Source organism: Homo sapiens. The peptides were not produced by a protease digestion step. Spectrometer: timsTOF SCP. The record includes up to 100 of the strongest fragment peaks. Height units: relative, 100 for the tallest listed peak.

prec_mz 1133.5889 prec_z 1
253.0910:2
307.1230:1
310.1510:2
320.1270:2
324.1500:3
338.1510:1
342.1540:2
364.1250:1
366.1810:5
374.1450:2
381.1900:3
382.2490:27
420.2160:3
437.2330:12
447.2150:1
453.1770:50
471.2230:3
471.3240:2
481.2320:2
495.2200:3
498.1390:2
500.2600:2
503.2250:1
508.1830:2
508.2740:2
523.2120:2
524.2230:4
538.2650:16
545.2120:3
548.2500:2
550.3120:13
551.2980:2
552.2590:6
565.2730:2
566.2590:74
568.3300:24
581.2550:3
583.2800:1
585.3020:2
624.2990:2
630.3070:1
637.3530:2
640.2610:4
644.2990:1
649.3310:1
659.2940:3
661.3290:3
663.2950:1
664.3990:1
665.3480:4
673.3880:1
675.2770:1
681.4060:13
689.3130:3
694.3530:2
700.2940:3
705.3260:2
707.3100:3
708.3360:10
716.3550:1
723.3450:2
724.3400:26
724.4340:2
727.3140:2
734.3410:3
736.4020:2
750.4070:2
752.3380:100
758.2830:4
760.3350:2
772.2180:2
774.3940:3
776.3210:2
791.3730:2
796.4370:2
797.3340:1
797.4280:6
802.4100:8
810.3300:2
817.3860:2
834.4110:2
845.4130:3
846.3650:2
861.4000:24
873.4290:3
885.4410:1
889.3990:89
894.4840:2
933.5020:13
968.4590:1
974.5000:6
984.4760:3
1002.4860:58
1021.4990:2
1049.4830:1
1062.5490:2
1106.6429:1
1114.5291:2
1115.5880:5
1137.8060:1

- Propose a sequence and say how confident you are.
  AEHDLWHII
Estimated confidence: 0.99

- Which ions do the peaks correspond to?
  {"752.3380": "b_6", "889.3990": "b_7", "566.2590": "b_5", "1002.4860": "b_8", "453.1770": "b_4", "382.2490": "y_3", "724.3400": "a_6", "861.4000": "a_7", "568.3300": "y_4", "538.2650": "a_5", "550.3120": "y_4-H2O", "933.5020": "y_7", "681.4060": "y_5", "437.2330": "internal LWH", "552.2590": "internal HDLW", "974.5000": "a_8", "366.1810": "internal HDL", "1115.5880": "precursor-H2O", "734.3410": "b_6-H2O", "495.2200": "internal EHDL", "324.1500": "internal WH", "984.4760": "b_8-H2O", "310.1510": "a_3", "548.2500": "b_5-H2O", "253.0910": "internal HD", "796.4370": "y_6", "1062.5490": "y_8", "338.1510": "b_3"}

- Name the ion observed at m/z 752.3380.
  Ion: b_6. m/z: 752.3380. Corresponds to the first 6 residues (AEHDLW), charge 1+.

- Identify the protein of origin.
  Cyclin-dependent kinase 8 (CDK8, P49336), residues 100 to 108 (other genes whose proteins hold it: 1).

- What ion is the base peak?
  Identity of m/z 752.3380: b_6 - the first 6 residues (AEHDLW), charge 1+.

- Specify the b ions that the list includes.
  b3, b4, b5, b6, b7 and b8.